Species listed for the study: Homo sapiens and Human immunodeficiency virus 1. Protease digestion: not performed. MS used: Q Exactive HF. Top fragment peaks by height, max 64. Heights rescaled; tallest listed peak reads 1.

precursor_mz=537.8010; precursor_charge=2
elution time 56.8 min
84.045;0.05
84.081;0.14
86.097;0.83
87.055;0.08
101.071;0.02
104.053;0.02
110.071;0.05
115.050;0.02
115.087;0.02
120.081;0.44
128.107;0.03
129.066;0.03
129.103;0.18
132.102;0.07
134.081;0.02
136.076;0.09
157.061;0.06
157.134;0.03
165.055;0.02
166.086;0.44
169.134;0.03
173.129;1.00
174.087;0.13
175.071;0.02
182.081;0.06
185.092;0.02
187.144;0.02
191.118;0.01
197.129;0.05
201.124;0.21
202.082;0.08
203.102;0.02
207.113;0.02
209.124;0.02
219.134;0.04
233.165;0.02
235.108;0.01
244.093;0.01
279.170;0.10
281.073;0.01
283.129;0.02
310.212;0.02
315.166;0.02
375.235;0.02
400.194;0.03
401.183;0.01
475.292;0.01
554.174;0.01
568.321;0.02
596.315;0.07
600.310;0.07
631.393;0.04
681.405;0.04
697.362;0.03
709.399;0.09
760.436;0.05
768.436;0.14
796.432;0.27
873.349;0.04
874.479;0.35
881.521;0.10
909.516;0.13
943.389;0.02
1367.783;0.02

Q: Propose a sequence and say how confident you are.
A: {"SINERPVIF": 0.99}

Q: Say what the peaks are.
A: y1 166.086; y2 279.170; y4 475.292; y5 631.393; y6 760.436; y7 874.479; b2 201.124; b3 315.166; b5 600.310; b6 697.362; b7 796.432; b8 909.516; a2 173.129; a7 768.436; a8 881.521; PV-CO internal 169.134; PV internal 197.129; NE internal 244.093; PVI internal 310.212; NER internal 400.194; imm E-H2O 84.045; imm L/I 86.097; imm N 87.055; imm F 120.081

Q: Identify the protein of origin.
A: NAD-dependent malic enzyme, mitochondrial (ME2, P23368, Homo sapiens), residues 409 to 417.

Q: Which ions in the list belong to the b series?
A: b2, b3, b5, b6, b7 and b8.

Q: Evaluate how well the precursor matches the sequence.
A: +0.5 ppm, based on a calculated m/z of 537.8007.

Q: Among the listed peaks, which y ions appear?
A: y1, y2, y4, y5, y6 and y7.